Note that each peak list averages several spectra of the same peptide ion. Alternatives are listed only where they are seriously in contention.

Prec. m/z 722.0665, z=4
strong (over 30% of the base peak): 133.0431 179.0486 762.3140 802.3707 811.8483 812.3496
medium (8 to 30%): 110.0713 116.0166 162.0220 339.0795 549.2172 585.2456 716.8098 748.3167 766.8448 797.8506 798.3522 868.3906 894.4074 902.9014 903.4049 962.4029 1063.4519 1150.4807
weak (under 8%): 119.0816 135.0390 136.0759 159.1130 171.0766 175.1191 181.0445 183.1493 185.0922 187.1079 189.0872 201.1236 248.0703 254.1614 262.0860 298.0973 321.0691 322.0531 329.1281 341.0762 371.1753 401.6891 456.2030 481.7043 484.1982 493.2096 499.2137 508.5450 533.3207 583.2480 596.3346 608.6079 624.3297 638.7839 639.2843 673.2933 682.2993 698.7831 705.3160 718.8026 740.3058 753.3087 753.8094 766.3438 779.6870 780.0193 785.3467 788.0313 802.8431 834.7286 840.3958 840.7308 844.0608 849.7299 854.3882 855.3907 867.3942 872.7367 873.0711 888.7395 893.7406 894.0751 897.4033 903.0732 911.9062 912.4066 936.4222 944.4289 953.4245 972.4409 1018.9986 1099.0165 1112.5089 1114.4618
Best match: VSC[+57.0215]HTTC[+57.0215]YRPTC[+57.0215]VISTC[+57.0215]PRPLC[+57.0215]C[+57.0215]
Confidence: 99%
Modifications: carbamidomethylation on C3, carbamidomethylation on C7, carbamidomethylation on C12, carbamidomethylation on C17, carbamidomethylation on C22 and carbamidomethylation on C23 | Chemical formula: C116H189N37O37S6 | Calculated monoisotopic mass: 2884.2369 Da | Explained intensity: 72% | Backbone bonds with an ion: 15 of 22
Fragment assignments: 110.07 = imm(H), 133.04 = imm(C(cam)), 136.08 = imm(Y), 159.11 = a2, 171.08 = ST-H2O internal, 179.05 = y1, 187.11 = b2, 189.09 = ST internal, 201.12 = IS internal, 248.07 = SC[+57.0215] internal, 254.16 = RP internal, 262.09 = TC[+57.0215] internal, 298.10 = C[+57.0215]H internal, 321.07 = y2-H2O, 329.13 = b3-H2O, 339.08 = y2, 371.18 = PLC[+57.0215] internal, 401.69 = y6(2+), 456.20 = a4, 481.70 = y7(2+), 484.20 = b4, 508.55 = b12(3+), 549.22 = y4, 583.25 = b9(2+), 585.25 = b5, 624.33 = PRPLC[+57.0215] internal, 673.29 = b11-H2O(2+), 682.30 = b11(2+), 705.32 = y5, 753.31 = b12-H2O(2+), 753.81 = b12-H2O(2+) iso1, 762.31 = b12(2+), 779.69 = b19(3+), 780.02 = b19(3+) iso1, 785.35 = y6-NH3, 802.37 = y6, 802.84 = b13-H2O(2+), 811.85 = b13(2+), 812.35 = b13(2+) iso1, 849.73 = b21(3+), 868.39 = b14(2+), 902.90 = b15-H2O(2+), 903.07 = b22(3+), 911.91 = b15(2+), 912.41 = b15(2+) iso1, 953.42 = b16-H2O(2+), 962.40 = y7, 1063.45 = y8, 1150.48 = y9

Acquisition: The sample analysed here came from Homo sapiens. Method used for fragmentation: HCD.